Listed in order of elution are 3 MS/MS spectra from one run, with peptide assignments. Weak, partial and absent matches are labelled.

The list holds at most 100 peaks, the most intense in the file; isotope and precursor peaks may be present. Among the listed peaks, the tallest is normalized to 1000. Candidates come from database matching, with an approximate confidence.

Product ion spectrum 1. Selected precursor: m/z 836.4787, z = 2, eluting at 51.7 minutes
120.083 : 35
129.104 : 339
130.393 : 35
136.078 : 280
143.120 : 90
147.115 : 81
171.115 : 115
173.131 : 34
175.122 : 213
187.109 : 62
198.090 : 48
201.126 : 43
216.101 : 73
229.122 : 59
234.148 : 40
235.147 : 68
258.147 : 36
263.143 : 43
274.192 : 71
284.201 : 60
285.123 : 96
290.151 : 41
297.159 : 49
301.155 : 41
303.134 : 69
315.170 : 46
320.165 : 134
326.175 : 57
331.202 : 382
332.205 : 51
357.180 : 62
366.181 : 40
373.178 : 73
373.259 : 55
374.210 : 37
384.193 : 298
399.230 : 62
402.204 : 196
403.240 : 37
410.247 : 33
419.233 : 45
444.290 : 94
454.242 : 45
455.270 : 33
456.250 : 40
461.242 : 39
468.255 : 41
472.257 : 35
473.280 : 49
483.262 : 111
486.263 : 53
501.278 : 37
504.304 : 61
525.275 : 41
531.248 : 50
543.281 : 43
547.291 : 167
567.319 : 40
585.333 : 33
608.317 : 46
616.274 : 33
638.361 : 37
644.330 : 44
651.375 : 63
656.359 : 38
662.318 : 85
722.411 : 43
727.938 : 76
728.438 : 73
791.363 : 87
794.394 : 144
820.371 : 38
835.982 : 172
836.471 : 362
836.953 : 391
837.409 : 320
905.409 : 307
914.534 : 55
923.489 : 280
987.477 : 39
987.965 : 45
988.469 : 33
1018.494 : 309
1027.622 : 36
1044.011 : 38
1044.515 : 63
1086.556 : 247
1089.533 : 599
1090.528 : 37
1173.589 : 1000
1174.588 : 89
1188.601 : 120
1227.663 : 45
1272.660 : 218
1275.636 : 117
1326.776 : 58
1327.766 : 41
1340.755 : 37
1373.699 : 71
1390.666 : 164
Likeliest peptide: SEKGELIEEIVLPSK selected as M+1
Match confidence: 99%
Ions assigned:
| m/z | ion |
|---|---|
| 129.10 | y_1-18 |
| 147.12 | y_1 |
| 234.15 | y_2 |
| 331.20 | y_3 |
| 332.21 | y_3 M+1 |
| 374.21 | a_4 |
| 384.19 | b_4-18 |
| 402.20 | b_4 |
| 444.29 | y_4 |
| 531.25 | b_5 |
| 644.33 | b_6 |
| 727.94 | y_13^2+ |
| 728.44 | y_13^2+ M+1 |
| 835.98 | precursor^2+ |
| 914.53 | y_8 |
| 1027.62 | y_9 |
| 1227.66 | b_11 |
| 1326.78 | y_12 |
| 1340.76 | b_12 |

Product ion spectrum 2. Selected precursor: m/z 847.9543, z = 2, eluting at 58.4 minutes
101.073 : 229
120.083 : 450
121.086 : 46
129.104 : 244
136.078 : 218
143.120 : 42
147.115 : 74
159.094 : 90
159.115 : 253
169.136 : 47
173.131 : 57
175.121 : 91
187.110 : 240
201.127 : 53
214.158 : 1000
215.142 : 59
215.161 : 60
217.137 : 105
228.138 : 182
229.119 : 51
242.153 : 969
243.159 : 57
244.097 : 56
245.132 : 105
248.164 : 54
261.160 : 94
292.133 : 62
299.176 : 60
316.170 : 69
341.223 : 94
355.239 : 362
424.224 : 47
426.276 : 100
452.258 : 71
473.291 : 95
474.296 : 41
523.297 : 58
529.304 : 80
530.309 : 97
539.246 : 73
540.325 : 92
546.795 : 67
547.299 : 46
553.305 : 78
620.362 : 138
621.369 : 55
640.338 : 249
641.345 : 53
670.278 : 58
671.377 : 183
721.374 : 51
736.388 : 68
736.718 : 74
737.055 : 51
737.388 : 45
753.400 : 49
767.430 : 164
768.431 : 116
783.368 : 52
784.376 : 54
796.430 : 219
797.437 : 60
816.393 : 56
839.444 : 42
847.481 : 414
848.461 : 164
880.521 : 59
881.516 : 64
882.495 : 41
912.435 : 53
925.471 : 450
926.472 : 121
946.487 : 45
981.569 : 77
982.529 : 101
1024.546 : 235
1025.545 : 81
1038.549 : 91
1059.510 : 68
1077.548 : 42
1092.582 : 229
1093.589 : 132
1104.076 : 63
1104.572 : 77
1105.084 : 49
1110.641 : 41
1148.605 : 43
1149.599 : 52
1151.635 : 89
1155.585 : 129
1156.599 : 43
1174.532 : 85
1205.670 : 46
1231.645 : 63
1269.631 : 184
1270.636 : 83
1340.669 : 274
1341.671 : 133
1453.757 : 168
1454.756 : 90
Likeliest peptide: [Carbamidomethyl]-ALIANMVEGVSTGFTK
Match confidence: 60%
Ions assigned:
| m/z | ion |
|---|---|
| 101.07 | a_1 |
| 120.08 | immonium F |
| 121.09 | immonium F M+1 |
| 129.10 | y_1-18 |
| 147.12 | y_1 |
| 159.12 | internal VS-28 |
| 187.11 | internal VS |
| 201.13 | internal VE-28 |
| 214.16 | a_2 |
| 215.16 | a_2 M+1 |
| 229.12 | internal VE |
| 242.15 | b_2 |
| 243.16 | b_2 M+1 |
| 248.16 | y_2 |
| 299.18 | internal IAN |
| 355.24 | b_3 |
| 426.28 | b_4 |
| 452.26 | y_4 |
| 523.30 | b_5-17 |
| 540.33 | b_5 |
| 553.31 | y_5 |
| 640.34 | y_6 |
| 641.35 | y_6 M+1 |
| 753.40 | b_7-17 |
| 796.43 | y_8 |
| 797.44 | y_8 M+1 |
| 839.44 | precursor-17^2+ |
| 925.47 | y_9 |
| 926.47 | y_9 M+1 |
| 1024.55 | y_10 |
| 1025.55 | y_10 M+1 |
| 1038.55 | b_10-17 |
| 1155.59 | y_11 |
| 1269.63 | y_12 |
| 1270.64 | y_12 M+1 |
| 1340.67 | y_13 |
| 1341.67 | y_13 M+1 |
| 1453.76 | y_14 |
| 1454.76 | y_14 M+1 |

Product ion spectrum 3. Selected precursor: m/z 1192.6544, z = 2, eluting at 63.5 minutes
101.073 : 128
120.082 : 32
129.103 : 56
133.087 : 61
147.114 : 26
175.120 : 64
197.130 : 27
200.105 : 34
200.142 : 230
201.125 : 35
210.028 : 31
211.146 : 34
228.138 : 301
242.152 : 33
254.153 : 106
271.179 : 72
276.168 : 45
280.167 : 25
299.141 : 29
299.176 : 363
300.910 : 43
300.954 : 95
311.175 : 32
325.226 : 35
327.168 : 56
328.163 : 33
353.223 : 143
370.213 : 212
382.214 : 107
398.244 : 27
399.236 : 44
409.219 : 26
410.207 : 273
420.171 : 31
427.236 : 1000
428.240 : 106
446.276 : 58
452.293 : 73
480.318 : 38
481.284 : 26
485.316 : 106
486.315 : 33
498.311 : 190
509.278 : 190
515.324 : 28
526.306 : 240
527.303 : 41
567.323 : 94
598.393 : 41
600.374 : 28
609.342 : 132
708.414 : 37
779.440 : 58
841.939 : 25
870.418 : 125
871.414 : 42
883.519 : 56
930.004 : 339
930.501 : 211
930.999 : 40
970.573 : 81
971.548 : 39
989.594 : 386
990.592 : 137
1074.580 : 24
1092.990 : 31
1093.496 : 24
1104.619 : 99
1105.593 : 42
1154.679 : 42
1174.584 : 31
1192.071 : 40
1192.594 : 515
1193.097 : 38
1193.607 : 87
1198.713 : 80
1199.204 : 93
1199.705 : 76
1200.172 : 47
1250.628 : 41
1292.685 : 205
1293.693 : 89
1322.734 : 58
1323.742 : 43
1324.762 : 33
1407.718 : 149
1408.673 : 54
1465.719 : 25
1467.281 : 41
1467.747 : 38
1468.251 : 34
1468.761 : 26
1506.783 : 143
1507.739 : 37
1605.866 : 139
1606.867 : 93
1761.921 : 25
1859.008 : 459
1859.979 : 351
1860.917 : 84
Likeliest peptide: [Carbamidomethyl]-AVAAGVPGVVVDGMDPLAVYAVTR
Match confidence: 75%
Ions assigned:
| m/z | ion |
|---|---|
| 101.07 | a_1 |
| 175.12 | y_1 |
| 197.13 | internal VP |
| 200.11 | internal AAG |
| 200.14 | a_2 |
| 201.13 | internal VT |
| 211.15 | internal PL |
| 228.14 | b_2 |
| 242.15 | internal VAA |
| 254.15 | internal GVP |
| 271.18 | a_3 |
| 276.17 | y_2 |
| 299.18 | b_3 |
| 311.18 | internal GVPG |
| 353.22 | internal VPGV |
| 370.21 | b_4 |
| 409.22 | b_5-18 |
| 427.24 | b_5 |
| 428.24 | b_5 M+1 |
| 446.28 | y_4 |
| 452.29 | internal PGVVV |
| 498.31 | a_6 |
| 526.31 | b_6 |
| 567.32 | internal PGVVVD |
| 609.34 | y_5 |
| 708.41 | y_6 |
| 779.44 | b_9 |
| 930.00 | y_18^2+ |
| 930.50 | y_18^2+ M+1 |
| 931.00 | y_18^2+ M+2 |
| 989.59 | y_9 |
| 990.59 | y_9 M+1 |
| 1104.62 | y_10 |
| 1292.69 | y_12 |
| 1293.69 | y_12 M+1 |
| 1407.72 | y_13 |
| 1506.78 | y_14 |
| 1605.87 | b_17 |
| 1606.87 | b_17 M+1 |
| 1761.92 | y_17 |
| 1859.01 | y_18 |

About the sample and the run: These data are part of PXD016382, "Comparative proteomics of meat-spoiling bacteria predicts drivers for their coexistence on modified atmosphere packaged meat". The sample: material: bacterial cells; medium: meat simulation medium; time: exponential growth phase. The protease here was trypsin. The instrument in this experiment was Q Exactive HF-X; ions were fragmented by HCD.